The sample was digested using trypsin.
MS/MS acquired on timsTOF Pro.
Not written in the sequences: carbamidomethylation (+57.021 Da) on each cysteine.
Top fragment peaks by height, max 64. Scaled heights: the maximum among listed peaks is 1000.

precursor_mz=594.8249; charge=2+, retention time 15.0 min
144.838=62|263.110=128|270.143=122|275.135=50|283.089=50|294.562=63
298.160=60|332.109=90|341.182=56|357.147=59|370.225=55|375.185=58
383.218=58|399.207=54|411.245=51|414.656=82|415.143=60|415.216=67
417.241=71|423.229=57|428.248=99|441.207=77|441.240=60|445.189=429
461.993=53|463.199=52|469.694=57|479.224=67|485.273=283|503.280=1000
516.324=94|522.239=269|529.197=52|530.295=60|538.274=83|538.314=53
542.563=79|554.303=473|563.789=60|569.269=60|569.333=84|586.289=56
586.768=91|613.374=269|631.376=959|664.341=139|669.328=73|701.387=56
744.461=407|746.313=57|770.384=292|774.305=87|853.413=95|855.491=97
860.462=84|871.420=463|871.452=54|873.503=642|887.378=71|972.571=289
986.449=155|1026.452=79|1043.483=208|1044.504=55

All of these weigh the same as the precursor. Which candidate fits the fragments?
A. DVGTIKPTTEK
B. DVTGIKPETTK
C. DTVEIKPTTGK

It is C, DTVEIKPTTGK. Matched b and y fragment ions: 0 for A, 1 for B and 6 for C.

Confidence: high
Marked peaks:
- 503.280: y5
- 631.376: y6
- 744.461: y7
- 873.503: y8
- 972.571: y9
- 445.189: b4
- 485.273: y5-H2O
- 855.491: y8-H2O
- 428.248: y8-H2O 2+
Likely interfering peptide: FGDTTDHIER, 2+, precursor 595.77. Ions: y4 554.303, y5 669.328, b7 774.305, y7 871.420, y8 986.449